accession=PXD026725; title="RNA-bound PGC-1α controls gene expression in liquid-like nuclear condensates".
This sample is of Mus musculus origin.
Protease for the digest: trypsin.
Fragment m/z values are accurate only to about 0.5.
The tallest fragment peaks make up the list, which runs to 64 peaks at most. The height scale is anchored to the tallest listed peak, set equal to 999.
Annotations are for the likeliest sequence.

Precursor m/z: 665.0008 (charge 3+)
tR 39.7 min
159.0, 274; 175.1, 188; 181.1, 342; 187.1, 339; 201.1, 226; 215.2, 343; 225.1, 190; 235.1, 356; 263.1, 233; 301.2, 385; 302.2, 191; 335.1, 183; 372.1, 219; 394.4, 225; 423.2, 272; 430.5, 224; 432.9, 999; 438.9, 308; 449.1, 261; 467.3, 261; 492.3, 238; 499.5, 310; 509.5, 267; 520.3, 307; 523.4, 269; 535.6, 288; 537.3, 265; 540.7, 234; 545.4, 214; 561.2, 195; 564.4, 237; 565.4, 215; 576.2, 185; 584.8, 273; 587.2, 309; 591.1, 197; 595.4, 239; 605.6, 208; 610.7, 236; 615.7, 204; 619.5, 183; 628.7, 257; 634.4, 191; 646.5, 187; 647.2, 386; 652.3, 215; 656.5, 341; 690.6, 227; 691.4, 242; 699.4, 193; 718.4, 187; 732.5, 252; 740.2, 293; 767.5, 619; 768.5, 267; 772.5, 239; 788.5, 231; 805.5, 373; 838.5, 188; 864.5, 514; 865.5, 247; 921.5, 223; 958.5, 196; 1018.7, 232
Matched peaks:
y3: 301.2
y4: 372.1
y5 2+: 215.2
y9: 767.5
y10: 864.5
y10 2+: 432.9
y11: 921.5
y12: 1018.7
b7: 576.2
y14 2+ or y7-H2O: 595.4
y15 2+ or y8-H2O: 652.3
y9 13C: 768.5
y10 13C: 865.5
Possible identities: {"GLPGPPGNNGNPGPPGPSGAPGK": "fairly confident"}
Formula: C86H133N27O28 | Error: -0.4 ppm | Cleavages seen: 8 of 22 | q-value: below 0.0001 | Protein match: Collagen alpha-1(III) chain (Col3a1, P08121) | Residues: 878-900 | Taxon: Mus musculus | Measured neutral mass: 1991.981 Da